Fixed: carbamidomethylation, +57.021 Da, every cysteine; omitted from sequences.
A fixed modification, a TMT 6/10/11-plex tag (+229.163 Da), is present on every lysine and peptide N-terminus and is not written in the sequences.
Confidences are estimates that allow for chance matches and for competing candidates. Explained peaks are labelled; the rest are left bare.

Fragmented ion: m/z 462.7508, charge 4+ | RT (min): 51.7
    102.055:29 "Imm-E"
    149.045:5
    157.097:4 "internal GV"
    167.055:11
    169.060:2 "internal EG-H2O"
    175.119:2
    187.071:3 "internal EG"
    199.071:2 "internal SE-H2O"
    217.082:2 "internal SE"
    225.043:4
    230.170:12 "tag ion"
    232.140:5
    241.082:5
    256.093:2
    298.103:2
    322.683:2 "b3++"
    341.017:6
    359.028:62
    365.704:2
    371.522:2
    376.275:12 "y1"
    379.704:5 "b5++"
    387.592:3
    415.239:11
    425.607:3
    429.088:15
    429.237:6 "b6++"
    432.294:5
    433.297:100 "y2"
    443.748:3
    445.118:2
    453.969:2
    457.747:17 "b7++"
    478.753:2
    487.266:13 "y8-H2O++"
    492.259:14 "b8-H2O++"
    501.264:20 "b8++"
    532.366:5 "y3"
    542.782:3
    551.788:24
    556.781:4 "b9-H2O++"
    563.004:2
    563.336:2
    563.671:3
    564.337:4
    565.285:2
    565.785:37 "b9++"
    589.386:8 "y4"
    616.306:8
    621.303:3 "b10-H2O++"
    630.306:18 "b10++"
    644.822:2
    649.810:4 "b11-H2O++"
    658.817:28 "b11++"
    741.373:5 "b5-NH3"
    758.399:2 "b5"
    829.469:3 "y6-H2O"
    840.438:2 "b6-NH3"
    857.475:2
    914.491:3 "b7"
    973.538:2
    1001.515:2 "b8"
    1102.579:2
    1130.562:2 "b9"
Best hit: REEGGVGSEEGVGK (prob. 0.99)
Intensity explained: 64%
Bond coverage: 10 of 13
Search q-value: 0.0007
Precursor neutral mass: 1846.974 Da
Specificity: one end was not made by the enzyme
Order not shown by the fragments: R1-E3

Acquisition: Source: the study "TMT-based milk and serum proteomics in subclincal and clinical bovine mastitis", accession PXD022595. Species: Bos taurus. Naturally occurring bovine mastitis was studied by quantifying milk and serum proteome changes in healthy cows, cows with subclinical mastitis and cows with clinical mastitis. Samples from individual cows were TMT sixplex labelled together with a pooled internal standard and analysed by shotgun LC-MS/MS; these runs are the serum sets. The sample: material: serum. Enzymatic digestion was performed using trypsin. The experiment used Q Exactive as its mass spectrometer.